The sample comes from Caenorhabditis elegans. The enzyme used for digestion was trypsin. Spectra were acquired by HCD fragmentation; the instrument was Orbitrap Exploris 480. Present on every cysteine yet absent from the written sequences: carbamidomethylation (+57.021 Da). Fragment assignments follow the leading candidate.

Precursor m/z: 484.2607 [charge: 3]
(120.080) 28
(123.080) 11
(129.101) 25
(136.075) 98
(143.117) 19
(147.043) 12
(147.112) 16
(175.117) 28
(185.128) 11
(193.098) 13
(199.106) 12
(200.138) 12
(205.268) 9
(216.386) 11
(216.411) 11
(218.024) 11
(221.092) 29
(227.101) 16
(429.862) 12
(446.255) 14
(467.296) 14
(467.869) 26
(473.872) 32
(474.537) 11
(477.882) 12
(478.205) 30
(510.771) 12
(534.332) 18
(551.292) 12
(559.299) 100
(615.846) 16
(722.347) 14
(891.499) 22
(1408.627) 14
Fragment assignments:
  175.117 y1 +R
  534.332 y4 +FLV
  891.499 y7 +DNK
  446.255 y7^2
  510.771 y8^2 +E
  559.299 y9^2 +P
  615.846 y10^2 +L
  221.092 b2 +YG
  193.098 a2
  199.106 int. PE-CO
  227.101 int. PE
  120.080 imm. F
  136.075 imm. Y
Candidates: {"YGLPEDNKFLVR": "99%"}
Chemical formula: C67H103N17O19
Calculated mass: 1449.7616 Da
Share of listed intensity explained: 56%
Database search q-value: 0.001
Organism: Caenorhabditis elegans
Precursor neutral mass: 1449.760 Da
Order not shown by the fragments: Y1-G2, D6-K8, F9-V11